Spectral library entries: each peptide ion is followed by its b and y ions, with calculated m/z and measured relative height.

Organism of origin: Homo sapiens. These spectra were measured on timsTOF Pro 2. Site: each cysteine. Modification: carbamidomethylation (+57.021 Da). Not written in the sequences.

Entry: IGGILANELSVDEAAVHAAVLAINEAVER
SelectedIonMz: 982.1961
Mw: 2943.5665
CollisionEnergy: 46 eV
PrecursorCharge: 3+
ions:
- mz: 341.218
  intensity: 68
  ion: "b(4)"
- mz: 359.180
  intensity: 34
  ion: "y(6)(2+)"
- mz: 454.302
  intensity: 37
  ion: "b(5)"
- mz: 474.267
  intensity: 37
  ion: "y(4)"
- mz: 525.340
  intensity: 30
  ion: "b(6)"
- mz: 717.353
  intensity: 17
  ion: "y(6)"
- mz: 768.425
  intensity: 15
  ion: "b(8)"
- mz: 830.437
  intensity: 73
  ion: "y(7)"
- mz: 881.509
  intensity: 31
  ion: "b(9)"
- mz: 901.474
  intensity: 14
  ion: "y(8)"
- mz: 939.489
  intensity: 54
  ion: "y(18)(2+)"
- mz: 989.024
  intensity: 15
  ion: "y(19)(2+)"
- mz: 1014.558
  intensity: 41
  ion: "y(9)"
- mz: 1032.540
  intensity: 44
  ion: "y(20)(2+)"
- mz: 1067.609
  intensity: 66
  ion: "b(11)"
- mz: 1089.082
  intensity: 38
  ion: "y(21)(2+)"
- mz: 1113.626
  intensity: 15
  ion: "y(10)"
- mz: 1114.618
  intensity: 31
  ion: "b(23)(2+)"
- mz: 1153.603
  intensity: 100
  ion: "y(22)(2+)"
- mz: 1184.663
  intensity: 35
  ion: "y(11)"
- mz: 1210.624
  intensity: 42
  ion: "y(23)(2+)"
- mz: 1246.143
  intensity: 39
  ion: "y(24)(2+)"
- mz: 1255.700
  intensity: 79
  ion: "y(12)"
- mz: 1302.685
  intensity: 54
  ion: "y(25)(2+)"
- mz: 1392.759
  intensity: 63
  ion: "y(13)"
- mz: 1562.865
  intensity: 68
  ion: "y(15)"

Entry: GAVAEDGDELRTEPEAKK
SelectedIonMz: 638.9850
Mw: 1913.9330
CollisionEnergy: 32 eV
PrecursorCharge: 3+
ions:
- mz: 346.245
  intensity: 11
  ion: "y(3)"
- mz: 536.311
  intensity: 41
  ion: "y(9)(2+)"
- mz: 543.241
  intensity: 22
  ion: "b(6)"
- mz: 572.340
  intensity: 82
  ion: "y(5)"
- mz: 600.833
  intensity: 46
  ion: "y(10)(2+)"
- mz: 658.346
  intensity: 88
  ion: "y(11)(2+)"
- mz: 686.857
  intensity: 46
  ion: "y(12)(2+)"
- mz: 744.370
  intensity: 11
  ion: "y(13)(2+)"
- mz: 808.892
  intensity: 49
  ion: "y(14)(2+)"
- mz: 844.410
  intensity: 100
  ion: "y(15)(2+)"
- mz: 893.945
  intensity: 50
  ion: "y(16)(2+)"
- mz: 1487.734
  intensity: 22
  ion: "y(13)"

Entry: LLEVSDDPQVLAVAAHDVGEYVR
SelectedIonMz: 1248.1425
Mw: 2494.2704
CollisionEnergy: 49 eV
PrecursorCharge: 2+
ions:
- mz: 437.251
  intensity: 14
  ion: "y(3)"
- mz: 623.315
  intensity: 35
  ion: "y(5)"
- mz: 722.383
  intensity: 38
  ion: "y(6)"
- mz: 772.372
  intensity: 61
  ion: "b(7)"
- mz: 837.410
  intensity: 100
  ion: "y(7)"
- mz: 997.484
  intensity: 68
  ion: "b(9)"
- mz: 1045.506
  intensity: 33
  ion: "y(9)"
- mz: 1096.552
  intensity: 15
  ion: "b(10)"
- mz: 1215.612
  intensity: 61
  ion: "y(11)"

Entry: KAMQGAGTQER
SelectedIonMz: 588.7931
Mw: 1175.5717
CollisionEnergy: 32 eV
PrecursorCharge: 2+
ions:
- mz: 516.260
  intensity: 23
  ion: "b(5)"
- mz: 533.268
  intensity: 11
  ion: "y(4)"
- mz: 590.289
  intensity: 100
  ion: "y(5)"
- mz: 661.326
  intensity: 14
  ion: "y(6)"
- mz: 718.348
  intensity: 57
  ion: "y(7)"
- mz: 846.406
  intensity: 66
  ion: "y(8)"
- mz: 873.425
  intensity: 48
  ion: "b(9)"
- mz: 977.447
  intensity: 12
  ion: "y(9)"
- mz: 1048.484
  intensity: 23
  ion: "y(10)"

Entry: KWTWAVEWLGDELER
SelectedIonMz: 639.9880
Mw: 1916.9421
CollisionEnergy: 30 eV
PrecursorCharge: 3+
ions:
- mz: 337.176
  intensity: 33
  ion: "b(5)(2+)"
- mz: 416.229
  intensity: 9
  ion: "b(3)"
- mz: 417.246
  intensity: 59
  ion: "y(3)"
- mz: 544.272
  intensity: 36
  ion: "b(8)(2+)"
- mz: 546.288
  intensity: 49
  ion: "y(4)"
- mz: 661.315
  intensity: 23
  ion: "y(5)"
- mz: 718.337
  intensity: 100
  ion: "y(6)"
- mz: 831.421
  intensity: 46
  ion: "y(7)"
- mz: 901.457
  intensity: 30
  ion: "b(7)"
- mz: 1017.500
  intensity: 20
  ion: "y(8)"
- mz: 1087.536
  intensity: 40
  ion: "b(8)"

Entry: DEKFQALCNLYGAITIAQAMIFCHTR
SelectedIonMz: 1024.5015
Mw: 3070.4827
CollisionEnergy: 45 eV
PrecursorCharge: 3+
ions:
- mz: 276.167
  intensity: 23
  ion: "y(2)"
- mz: 413.226
  intensity: 27
  ion: "y(3)"
- mz: 482.728
  intensity: 36
  ion: "y(7)(2+)"
- mz: 617.795
  intensity: 100
  ion: "y(10)(2+)"
- mz: 648.299
  intensity: 77
  ion: "b(5)"
- mz: 720.325
  intensity: 11
  ion: "y(5)"
- mz: 812.395
  intensity: 22
  ion: "b(14)(2+)"
- mz: 832.420
  intensity: 28
  ion: "b(7)"
- mz: 833.409
  intensity: 22
  ion: "y(6)"
- mz: 926.964
  intensity: 44
  ion: "y(16)(2+)"
- mz: 992.451
  intensity: 10
  ion: "b(8)"
- mz: 1035.486
  intensity: 13
  ion: "y(8)"
- mz: 1054.528
  intensity: 10
  ion: "b(19)(2+)"
- mz: 1120.542
  intensity: 48
  ion: "y(19)(2+)"
- mz: 1163.545
  intensity: 12
  ion: "y(9)"
- mz: 1234.582
  intensity: 23
  ion: "y(10)"
- mz: 1347.666
  intensity: 52
  ion: "y(11)"
- mz: 1448.714
  intensity: 10
  ion: "y(12)"

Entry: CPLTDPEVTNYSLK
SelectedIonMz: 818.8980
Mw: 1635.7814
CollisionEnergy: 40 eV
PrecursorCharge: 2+
ions:
- mz: 258.091
  intensity: 96
  ion: "b(2)"
- mz: 347.229
  intensity: 42
  ion: "y(3)"
- mz: 371.175
  intensity: 100
  ion: "b(3)"
- mz: 472.222
  intensity: 35
  ion: "b(4)"
- mz: 510.292
  intensity: 13
  ion: "y(4)"
- mz: 587.249
  intensity: 10
  ion: "b(5)"
- mz: 725.383
  intensity: 25
  ion: "y(6)"
- mz: 824.451
  intensity: 36
  ion: "y(7)"
- mz: 953.494
  intensity: 10
  ion: "y(8)"
- mz: 1013.461
  intensity: 11
  ion: "b(9)"
- mz: 1050.547
  intensity: 55
  ion: "y(9)"
- mz: 1165.573
  intensity: 26
  ion: "y(10)"
- mz: 1266.621
  intensity: 10
  ion: "y(11)"
- mz: 1379.705
  intensity: 25
  ion: "y(12)"